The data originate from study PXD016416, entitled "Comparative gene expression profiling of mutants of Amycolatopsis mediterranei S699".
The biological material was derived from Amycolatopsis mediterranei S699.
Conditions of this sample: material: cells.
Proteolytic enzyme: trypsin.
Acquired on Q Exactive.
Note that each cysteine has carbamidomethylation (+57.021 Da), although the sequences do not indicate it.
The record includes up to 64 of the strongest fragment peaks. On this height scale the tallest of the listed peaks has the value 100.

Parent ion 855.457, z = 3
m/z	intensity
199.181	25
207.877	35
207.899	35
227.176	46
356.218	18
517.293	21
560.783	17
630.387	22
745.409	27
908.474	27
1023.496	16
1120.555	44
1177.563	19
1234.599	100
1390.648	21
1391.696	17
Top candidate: LLELGVTTFTVGVGGPDYDLGALEK
Conf.: 90%
Could also be: -
Mods: none; Chemical formula: C117H186N26O38; Monoisotopic mass: 2563.3421 Da; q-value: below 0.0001; Source protein: Luciferase-like domain-containing protein (RAM_11815, A0A9R0NUG8); Protein's organism: Amycolatopsis mediterranei; Neutral mass: 2563.349 Da; Order taken from the database: L4-V13, G21-K25
Fragment matches: y12+ = 1234.599 | b2+ = 227.176 | y10+ = 1120.555 | y7+ = 745.409 | y8+ = 908.474 | a2+ = 199.181 | y6+ = 630.387 | y5+ = 517.293 | y11+ = 1177.563 | b3+ = 356.218 | y10++ = 560.783 | y9+ = 1023.496